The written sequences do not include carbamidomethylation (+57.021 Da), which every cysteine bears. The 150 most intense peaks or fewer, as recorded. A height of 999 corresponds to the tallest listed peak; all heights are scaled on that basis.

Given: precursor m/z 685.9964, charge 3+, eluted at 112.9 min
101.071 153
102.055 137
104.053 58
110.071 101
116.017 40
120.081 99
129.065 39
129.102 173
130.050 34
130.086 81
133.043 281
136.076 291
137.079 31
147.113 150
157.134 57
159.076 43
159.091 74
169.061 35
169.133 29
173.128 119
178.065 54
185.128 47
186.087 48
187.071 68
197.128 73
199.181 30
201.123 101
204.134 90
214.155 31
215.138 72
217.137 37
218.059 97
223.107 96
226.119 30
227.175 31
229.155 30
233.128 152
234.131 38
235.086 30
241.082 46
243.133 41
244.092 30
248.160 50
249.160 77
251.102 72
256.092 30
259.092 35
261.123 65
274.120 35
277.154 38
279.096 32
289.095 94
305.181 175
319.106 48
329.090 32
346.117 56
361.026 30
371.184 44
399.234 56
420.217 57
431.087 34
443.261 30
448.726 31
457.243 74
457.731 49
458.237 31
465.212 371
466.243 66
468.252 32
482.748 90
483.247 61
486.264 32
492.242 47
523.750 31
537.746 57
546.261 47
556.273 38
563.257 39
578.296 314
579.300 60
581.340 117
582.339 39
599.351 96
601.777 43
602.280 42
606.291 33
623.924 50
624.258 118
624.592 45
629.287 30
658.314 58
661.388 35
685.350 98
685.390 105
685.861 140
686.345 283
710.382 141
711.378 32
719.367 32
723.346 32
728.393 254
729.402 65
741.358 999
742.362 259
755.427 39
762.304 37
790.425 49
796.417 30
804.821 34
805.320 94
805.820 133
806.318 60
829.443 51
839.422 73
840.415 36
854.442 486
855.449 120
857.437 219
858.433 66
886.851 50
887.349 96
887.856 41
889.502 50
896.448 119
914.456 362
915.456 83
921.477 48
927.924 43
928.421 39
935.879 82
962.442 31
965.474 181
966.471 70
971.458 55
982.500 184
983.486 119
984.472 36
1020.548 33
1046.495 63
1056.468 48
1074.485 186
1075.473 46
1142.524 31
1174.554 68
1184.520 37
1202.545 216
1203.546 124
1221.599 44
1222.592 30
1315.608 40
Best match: ELRSLEEGCQIYLCGTK
Match confidence: 99%
Chemical formula: C86H142N24O30S2 | Calculated monoisotopic mass: 2054.9765 Da | Error: -4.4 ppm | Cleavages seen: 15 of 16 | Species: Homo sapiens | Stretches of unproven order: E1-L2
Fragment matches: {"101.071": "immonium Q", "102.055": "a1", "129.102": "y1-18", "130.086": "y1-17", "133.043": "immonium C(cam)", "136.076": "immonium Y", "137.079": "immonium Y+i", "147.113": "y1", "159.076": "internal-GT", "169.061": "internal-EG-18", "173.128": "internal-SL-28", "187.071": "internal-EG", "201.123": "internal-SL", "215.138": "a2", "218.059": "internal-GC", "241.082": "internal-EE-18", "243.133": "b2", "248.160": "y2", "249.160": "internal-IY-28", "259.092": "internal-EE", "274.120": "internal-LC", "277.154": "internal-IY", "289.095": "internal-CQ", "305.181": "y3", "319.106": "internal-CGT", "346.117": "internal-GCQ", "371.184": "y6^2", "399.234": "b3", "420.217": "b7-18^2", "448.726": "b8-18^2", "457.731": "b8^2", "458.237": "b8^2+i", "465.212": "y4", "468.252": "b4-18", "482.748": "y8-18^2", "483.247": "y8-18^2+i", "486.264": "b4", "537.746": "b9^2", "563.257": "y9-17^2", "578.296": "y5", "579.300": "y5+i", "581.340": "b5-18", "582.339": "b5-18+i", "599.351": "b5", "601.777": "b10^2", "602.280": "b10^2+i", "658.314": "b11^2", "710.382": "b6-18", "723.346": "y6-18", "728.393": "b6", "729.402": "b6+i", "741.358": "y6", "742.362": "y6+i", "829.443": "a7", "839.422": "b7-18", "840.415": "b7-17", "854.442": "y7", "855.449": "y7+i", "857.437": "b7", "858.433": "b7+i", "896.448": "b8-18", "914.456": "b8", "915.456": "b8+i", "965.474": "y8-17", "966.471": "y8-17+i", "982.500": "y8", "1046.495": "a9", "1056.468": "b9-18", "1074.485": "b9", "1142.524": "y9", "1174.554": "a10", "1202.545": "b10", "1203.546": "b10+i"}

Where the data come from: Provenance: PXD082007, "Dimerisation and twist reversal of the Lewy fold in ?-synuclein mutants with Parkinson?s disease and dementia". The analysed material came from Homo sapiens. Sample conditions: material: brain; extract: sarkosyl-insoluble fraction; method: label-free LC-MS/MS, Q Exactive Plus. Cleavage enzyme: trypsin. Fragmentation was done with HCD.